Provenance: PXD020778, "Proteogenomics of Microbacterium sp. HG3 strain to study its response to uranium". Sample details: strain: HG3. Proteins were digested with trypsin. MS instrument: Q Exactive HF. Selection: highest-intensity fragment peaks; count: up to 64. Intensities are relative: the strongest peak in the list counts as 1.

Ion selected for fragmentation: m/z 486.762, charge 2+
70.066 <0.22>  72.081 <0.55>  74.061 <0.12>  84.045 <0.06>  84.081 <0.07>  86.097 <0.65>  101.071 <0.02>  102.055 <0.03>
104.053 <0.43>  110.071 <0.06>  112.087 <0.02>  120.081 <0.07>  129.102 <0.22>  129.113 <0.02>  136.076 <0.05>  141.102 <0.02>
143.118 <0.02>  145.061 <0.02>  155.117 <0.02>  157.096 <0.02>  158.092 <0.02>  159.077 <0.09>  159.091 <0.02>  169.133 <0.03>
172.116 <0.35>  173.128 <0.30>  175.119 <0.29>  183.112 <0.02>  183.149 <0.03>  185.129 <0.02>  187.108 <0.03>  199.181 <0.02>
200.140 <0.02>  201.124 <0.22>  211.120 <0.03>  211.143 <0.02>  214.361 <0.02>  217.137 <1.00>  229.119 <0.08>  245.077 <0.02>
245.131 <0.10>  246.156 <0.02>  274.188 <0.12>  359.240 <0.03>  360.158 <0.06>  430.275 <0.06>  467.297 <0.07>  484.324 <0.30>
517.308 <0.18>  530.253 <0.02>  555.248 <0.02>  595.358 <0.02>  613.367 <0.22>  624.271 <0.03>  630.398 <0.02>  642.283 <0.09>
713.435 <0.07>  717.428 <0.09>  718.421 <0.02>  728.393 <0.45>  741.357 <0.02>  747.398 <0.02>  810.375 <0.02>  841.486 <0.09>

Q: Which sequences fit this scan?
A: MIDEPVLR (confidence 99%)

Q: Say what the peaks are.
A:
70.066 imm P
72.081 imm V
84.045 imm E-18
86.097 imm L/I
102.055 imm E
104.053 imm M
112.087 imm R-17
129.113 imm R
158.092 y1-17
175.119 y1
201.124 internal ID-28
217.137 a2
229.119 internal ID
245.077 internal DE
245.131 b2
360.158 b3
467.297 y4-17
484.324 y4
595.358 y5-18
613.367 y5
728.393 y6
Probably mixed in: ARPDDSVSLSALAR (3+), giving y2 246.156, y3 359.240, y4 430.275, y5 517.308, b5 555.248, b6 642.283, y7 717.428, b7 741.357